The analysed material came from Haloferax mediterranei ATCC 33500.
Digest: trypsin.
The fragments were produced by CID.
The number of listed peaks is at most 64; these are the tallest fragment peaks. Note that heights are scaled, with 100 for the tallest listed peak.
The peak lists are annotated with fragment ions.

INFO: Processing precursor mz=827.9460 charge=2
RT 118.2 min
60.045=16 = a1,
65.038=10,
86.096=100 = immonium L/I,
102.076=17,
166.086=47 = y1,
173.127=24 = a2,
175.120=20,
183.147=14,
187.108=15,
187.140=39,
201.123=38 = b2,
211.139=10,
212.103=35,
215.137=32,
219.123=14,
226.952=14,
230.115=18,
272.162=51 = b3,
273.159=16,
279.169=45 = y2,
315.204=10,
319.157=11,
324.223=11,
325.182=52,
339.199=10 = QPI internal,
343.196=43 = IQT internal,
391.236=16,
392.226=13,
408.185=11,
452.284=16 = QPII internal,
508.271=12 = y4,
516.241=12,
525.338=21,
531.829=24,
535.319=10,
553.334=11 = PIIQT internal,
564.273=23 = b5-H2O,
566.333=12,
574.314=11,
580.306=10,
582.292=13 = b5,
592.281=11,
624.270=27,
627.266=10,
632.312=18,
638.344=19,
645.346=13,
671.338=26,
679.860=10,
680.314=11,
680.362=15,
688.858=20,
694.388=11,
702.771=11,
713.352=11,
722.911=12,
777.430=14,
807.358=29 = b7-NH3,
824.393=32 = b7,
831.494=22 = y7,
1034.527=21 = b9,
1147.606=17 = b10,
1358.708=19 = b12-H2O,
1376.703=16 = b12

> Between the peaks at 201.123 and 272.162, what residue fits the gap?
Subtraction gives 71.039, which matches the residue mass of alanine (A) (71.037).

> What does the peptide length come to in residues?
Peptide length = 14 residues.

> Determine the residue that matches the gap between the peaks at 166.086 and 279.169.
That is a gap of 113.083, so it matches leucine or isoleucine (L/I) (residue mass 113.084).

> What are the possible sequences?
1. SLAFYNQPIIQTLF (prob. 99%)